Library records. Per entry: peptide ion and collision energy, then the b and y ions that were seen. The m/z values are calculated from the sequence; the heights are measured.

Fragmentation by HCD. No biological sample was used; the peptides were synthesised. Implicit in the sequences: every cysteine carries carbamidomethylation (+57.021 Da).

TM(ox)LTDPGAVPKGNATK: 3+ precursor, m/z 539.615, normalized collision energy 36
147.113	8	y1
248.160	5	y2
249.090	33	b2
319.198	2	y3
358.208	18	y7^2
362.174	6	b3
407.743	1	y8^2
433.241	3	y4
463.222	2	b4
471.772	3	y10^2
490.262	19	y5
520.298	62	y11^2
577.812	5	y12^2
578.249	6	b5
618.357	11	y6
628.336	4	y13^2
684.878	3	y14^2
715.410	100	y7
732.323	5	b7
803.360	7	b8
814.478	11	y8
885.515	5	y9
942.537	10	y10
1039.589	16	y11
1154.616	2	y12

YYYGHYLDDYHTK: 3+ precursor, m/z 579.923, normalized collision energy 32
147.113	29	y1
248.160	43	y2
327.134	32	b2
385.219	21	y3
548.283	44	y4
596.275	63	y9^2
624.786	42	y10^2
663.310	27	y5
684.278	26	b5
706.318	100	y11^2
778.337	42	y6
787.849	53	y12^2
891.421	68	y7
1054.484	57	y8
1190.479	8	b9
1248.564	10	y10

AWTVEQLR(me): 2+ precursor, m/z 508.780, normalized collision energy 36
189.135	34	y1
258.124	28	b2
302.219	9	y2
359.171	4	b3
430.277	20	y3
559.320	49	y4
658.388	38	y5
759.436	100	y6

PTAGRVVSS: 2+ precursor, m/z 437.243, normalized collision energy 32
106.050	3	y1
193.082	5	y2
199.108	9	b2
242.137	3	b5^2
291.672	4	b6^2
341.206	5	b7^2
384.722	2	b8^2
483.267	1	b5
582.336	3	b6
604.341	14	y6
675.378	65	y7
681.404	4	b7
768.436	1	b8
776.426	100	y8